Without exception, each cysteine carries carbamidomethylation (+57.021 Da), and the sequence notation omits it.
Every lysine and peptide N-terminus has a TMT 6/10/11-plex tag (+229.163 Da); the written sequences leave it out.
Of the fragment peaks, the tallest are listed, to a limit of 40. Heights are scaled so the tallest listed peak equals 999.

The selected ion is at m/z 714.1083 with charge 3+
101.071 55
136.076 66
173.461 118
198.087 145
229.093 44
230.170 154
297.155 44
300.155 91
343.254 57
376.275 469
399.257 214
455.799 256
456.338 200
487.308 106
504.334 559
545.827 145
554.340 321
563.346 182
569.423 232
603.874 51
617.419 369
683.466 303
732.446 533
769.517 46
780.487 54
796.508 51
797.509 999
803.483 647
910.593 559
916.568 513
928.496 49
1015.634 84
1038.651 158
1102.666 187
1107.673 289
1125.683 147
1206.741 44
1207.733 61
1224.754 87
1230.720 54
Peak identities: 376.275 (y1 +K) | 504.334 (y2 +Q) | 617.419 (y3 +L) | 732.446 (y4 +D) | 803.483 (y5 +A) | 916.568 (y6 +L) | 1015.634 (y7 +V) | 1102.666 (y8 +S) | 1230.720 (y9 +Q) | 343.254 (b1 +L) | 456.338 (b2 +I) | 569.423 (b3 +L) | 683.466 (b4 +N) | 797.509 (b5 +N) | 910.593 (b6 +L) | 1038.651 (b7 +Q) | 1125.683 (b8 +S) | 1224.754 (b9 +V) | 487.308 (y2-NH3) | 780.487 (b5-NH3) | 1107.673 (b8-H2O) | 1206.741 (b9-H2O) | 1207.733 (b9-NH3) | 769.517 (a5) | 229.093 (internal NN) | 300.155 (internal LAD) | 101.071 (immonium Q) | 230.170 (intact tag)
Top hit: LILNNLQSVLADLQK, probability 99%
Modified residues: only the fixed ones
Error: -0.1 ppm
Intensity explained: 81%
Bond coverage: 14 of 14
Protein match: Dynein axonemal heavy chain 6 (DNAH6, Q9C0G6)
Residues whose order the peaks leave open: none

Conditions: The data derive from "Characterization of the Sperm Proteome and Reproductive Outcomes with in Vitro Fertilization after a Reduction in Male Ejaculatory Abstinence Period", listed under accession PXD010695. Sample source (organism): Homo sapiens. Conditions of this sample: material: sperm from semen; clinical group: normal. The enzyme used for digestion was trypsin. Instrument and fragmentation method: Orbitrap Fusion, HCD.